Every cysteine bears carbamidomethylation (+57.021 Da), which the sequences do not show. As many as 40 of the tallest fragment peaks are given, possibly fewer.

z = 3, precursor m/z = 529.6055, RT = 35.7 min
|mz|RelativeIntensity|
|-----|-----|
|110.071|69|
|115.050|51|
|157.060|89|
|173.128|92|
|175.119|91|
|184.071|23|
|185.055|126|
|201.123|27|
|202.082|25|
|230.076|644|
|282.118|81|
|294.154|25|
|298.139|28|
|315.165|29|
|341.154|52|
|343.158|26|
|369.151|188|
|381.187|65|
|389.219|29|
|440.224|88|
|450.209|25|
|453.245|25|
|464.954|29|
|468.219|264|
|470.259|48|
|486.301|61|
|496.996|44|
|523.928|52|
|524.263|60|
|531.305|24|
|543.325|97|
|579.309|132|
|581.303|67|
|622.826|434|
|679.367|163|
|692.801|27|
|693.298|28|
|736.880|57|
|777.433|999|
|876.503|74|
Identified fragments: 175.119 is y1 | 486.301 is y4 | 543.325 is y5 | 777.433 is y7 | 389.219 is y7²⁺ | 876.503 is y8 | 579.309 is y11²⁺ | 622.826 is y12²⁺ | 679.367 is y13²⁺ | 453.245 is y13³⁺ | 736.880 is y14²⁺ | 230.076 is b2 | 343.158 is b3 | 693.298 is b7-H2O | 202.082 is a2 | 315.165 is a3 | 523.928 is precursor-NH3³⁺ | 173.128 is internal-IS-CO | 201.123 is internal-IS | 282.118 is internal-SGH | 294.154 is internal-GHV | 369.151 is internal-SSGH | 381.187 is internal-SGHV | 110.071 is H immonium | 524.263 is precursor-NH3³⁺ iso1
Peptide candidates: {"NN(+0.98)ISSGHVPHGPLTR": "95%"}
Modified residues: deamidation on N2; Monoisotopic mass: 1585.7961 Da; Mass error: -0.9 ppm; Species: Homo sapiens

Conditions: Sample species: Homo sapiens. For digestion, trypsin was used. The data were collected using HCD fragmentation.